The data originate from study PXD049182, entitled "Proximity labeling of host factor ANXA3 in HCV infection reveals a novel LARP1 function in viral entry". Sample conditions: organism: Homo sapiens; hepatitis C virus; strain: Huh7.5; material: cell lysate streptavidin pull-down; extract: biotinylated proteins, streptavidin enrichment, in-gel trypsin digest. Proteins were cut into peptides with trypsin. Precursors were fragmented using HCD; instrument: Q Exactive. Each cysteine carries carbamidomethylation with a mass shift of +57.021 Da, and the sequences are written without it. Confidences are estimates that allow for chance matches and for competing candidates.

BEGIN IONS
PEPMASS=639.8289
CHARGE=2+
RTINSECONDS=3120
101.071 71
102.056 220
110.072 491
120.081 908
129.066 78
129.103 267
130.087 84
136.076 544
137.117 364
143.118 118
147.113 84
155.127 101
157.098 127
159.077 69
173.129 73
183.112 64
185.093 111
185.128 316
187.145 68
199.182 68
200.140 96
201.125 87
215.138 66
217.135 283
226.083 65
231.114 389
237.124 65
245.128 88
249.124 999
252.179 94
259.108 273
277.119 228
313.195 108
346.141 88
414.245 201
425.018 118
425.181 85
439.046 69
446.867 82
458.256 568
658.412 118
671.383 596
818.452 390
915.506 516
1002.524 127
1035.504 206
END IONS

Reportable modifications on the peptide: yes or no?
Yes - a heavy SILAC label on K12.

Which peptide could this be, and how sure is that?
#1 EFSPFGSITSAK(+8.01) [0.99]

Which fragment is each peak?
a1: 102.06
immonium F: 120.08
y1-H2O: 137.12
y1: 155.13
internal SP-CO: 157.10
internal SA: 159.08
internal SI-CO: 173.13
internal SI-H2O: 183.11
internal SP: 185.09
internal IT-CO: 187.15
internal SI: 201.13
internal IT: 215.14
internal PF-CO: 217.14
internal PF: 245.13
a2: 249.12
b2-H2O: 259.11
b2: 277.12
y3: 313.20
b3-H2O: 346.14
y4: 414.25
y9++: 458.26
y7: 671.38
y8: 818.45
y9: 915.51